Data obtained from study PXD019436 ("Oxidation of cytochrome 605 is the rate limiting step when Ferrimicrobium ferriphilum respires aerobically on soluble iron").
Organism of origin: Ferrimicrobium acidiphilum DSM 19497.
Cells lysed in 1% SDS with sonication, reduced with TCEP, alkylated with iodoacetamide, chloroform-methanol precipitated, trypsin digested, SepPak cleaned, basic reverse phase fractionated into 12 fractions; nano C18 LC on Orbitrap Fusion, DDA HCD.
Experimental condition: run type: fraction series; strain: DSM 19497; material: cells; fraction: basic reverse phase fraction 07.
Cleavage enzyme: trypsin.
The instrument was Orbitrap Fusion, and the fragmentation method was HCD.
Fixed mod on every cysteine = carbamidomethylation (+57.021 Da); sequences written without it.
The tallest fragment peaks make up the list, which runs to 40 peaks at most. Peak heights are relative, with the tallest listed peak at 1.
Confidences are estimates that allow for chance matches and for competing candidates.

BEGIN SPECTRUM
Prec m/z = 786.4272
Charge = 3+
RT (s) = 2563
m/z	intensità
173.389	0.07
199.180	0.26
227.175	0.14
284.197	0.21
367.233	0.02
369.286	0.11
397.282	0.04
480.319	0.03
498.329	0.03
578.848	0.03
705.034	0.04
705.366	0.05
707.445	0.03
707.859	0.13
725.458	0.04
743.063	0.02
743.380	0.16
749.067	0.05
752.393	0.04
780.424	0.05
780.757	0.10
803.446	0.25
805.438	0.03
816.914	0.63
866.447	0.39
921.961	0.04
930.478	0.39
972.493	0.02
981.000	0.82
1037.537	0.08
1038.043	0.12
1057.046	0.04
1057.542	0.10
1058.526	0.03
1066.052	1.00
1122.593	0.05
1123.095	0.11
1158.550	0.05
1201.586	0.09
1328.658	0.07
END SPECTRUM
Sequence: LLGLTQVFAGRPEGDPMSSLLR [0.99]
Molecular formula: C104H173N29O31S
Precursor error: +1.0 ppm
Intensity explained: 92%
Bond coverage: 11 of 21
Protein: SCP-2 sterol transfer family protein (FEAC_06180, A0A0D8FW49)
Location: 122-143
Taxon: Ferrimicrobium acidiphilum
Stretches of unproven order: G10-R11, P12-D15, P16-R22
Peaks accounted for: y7 (803.446) | y11 (1201.586) | y13++ (707.859) | y14++ (743.380) | y15++ (816.914) | y16++ (866.447) | y17++ (930.478) | y18++ (981.000) | y19++ (1037.537) | y20++ (1066.052) | y21++ (1122.593) | b2 (227.175) | b3 (284.197) | b4 (397.282) | b5 (498.329) | b7 (725.458) | b11++ (578.848) | y17-NH3++ (921.961) | y18-NH3++ (972.493) | y20-H2O++ (1057.046) | y20-NH3++ (1057.542) | b5-H2O (480.319) | b7-H2O (707.445) | a2 (199.180) | a4 (369.286) | parent-H2O+++ (780.424) | parent-NH3+++ (780.757) | y19++ isotope (1038.043) | y21++ isotope (1123.095)